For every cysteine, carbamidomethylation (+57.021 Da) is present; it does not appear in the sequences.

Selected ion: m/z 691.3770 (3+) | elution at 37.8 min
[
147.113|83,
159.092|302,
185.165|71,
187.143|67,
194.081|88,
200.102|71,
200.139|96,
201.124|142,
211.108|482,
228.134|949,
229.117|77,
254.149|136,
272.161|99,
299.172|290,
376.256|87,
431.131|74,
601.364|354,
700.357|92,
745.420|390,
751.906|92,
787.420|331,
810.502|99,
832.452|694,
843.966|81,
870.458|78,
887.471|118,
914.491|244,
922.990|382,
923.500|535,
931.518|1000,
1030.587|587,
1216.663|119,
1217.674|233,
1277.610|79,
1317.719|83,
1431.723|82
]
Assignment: VQASIAANTWVVSGSPQTKK
Probability correct: 99%
Monoisotopic mass: 2071.1062 Da; Error: +1.4 ppm; Intensity explained: 88%; Cleavages seen: 14 of 19; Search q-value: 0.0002; Neutral mass: 2071.109 Da
Annotation:
y1 147.11
imm(W) 159.09
internal-QA 200.10
a2 200.14
internal-SI 201.12
b2-NH3 211.11
b2 228.13
internal-ASI-H2O 254.15
internal-ASI 272.16
b3 299.17
y3 376.26
y5 601.36
y7 745.42
y14++ 751.91
y15++ 787.42
y8 832.45
y16++ 843.97
y17++ 887.47
y9-NH3 914.49
y18++ 922.99
y18++ M+1 923.50
y9 931.52
y10 1030.59
y11 1216.66
y12 1317.72

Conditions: Cleaved with trypsin. These spectra were measured on Q Exactive HF.